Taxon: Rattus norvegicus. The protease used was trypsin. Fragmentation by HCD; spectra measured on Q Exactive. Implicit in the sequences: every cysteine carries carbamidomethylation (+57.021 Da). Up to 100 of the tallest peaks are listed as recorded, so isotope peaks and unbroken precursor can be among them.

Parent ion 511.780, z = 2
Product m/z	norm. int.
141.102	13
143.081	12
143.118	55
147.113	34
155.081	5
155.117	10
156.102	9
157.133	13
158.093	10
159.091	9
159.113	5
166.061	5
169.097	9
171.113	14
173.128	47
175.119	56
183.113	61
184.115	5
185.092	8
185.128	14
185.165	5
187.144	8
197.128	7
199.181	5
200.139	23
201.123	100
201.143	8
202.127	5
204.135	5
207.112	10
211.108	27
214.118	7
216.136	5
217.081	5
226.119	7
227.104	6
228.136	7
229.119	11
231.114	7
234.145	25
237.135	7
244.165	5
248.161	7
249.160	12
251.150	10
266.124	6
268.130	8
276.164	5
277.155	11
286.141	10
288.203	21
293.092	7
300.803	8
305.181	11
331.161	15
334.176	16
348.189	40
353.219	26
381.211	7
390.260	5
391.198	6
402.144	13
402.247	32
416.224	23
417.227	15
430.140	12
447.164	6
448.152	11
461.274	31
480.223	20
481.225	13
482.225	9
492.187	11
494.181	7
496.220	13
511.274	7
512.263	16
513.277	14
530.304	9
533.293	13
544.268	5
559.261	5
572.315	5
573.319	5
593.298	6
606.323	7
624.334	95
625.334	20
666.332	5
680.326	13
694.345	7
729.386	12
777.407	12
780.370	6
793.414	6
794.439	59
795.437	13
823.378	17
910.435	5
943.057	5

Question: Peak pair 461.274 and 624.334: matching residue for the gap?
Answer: Delta = 163.060; match: tyrosine (Y) (residue mass 163.063).

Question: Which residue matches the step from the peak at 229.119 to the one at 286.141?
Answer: The gap comes to 57.022. The residue that fits is glycine (G), residue mass 57.021.

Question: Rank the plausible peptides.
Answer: EVGIYLNSK
Reliability: 99%

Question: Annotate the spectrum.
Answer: y1 at 147.113, a2 at 201.123, a2 isotope at 202.127, b2-H2O at 211.108, y2-H2O at 216.136, b2 at 229.119, y2 at 234.145, b3-H2O at 268.130, b3 at 286.141, y3-NH3 at 331.161, GIY internal at 334.176, y3 at 348.189, b4-H2O at 381.211, YLN internal at 391.198, y4 at 461.274, y5-H2O at 606.323, y5 at 624.334, y5 isotope at 625.334, y7-NH3 at 777.407, y7 at 794.439, y7 isotope at 795.437

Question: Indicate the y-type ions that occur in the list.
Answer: y1, y2, y3, y4, y5 and y7.

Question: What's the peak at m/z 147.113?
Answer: The annotation at m/z 147.113 is y1, which stands for the last residue (K), charge 1+.

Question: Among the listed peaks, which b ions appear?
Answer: b2 and b3.

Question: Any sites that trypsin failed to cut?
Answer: Missed sites: 0.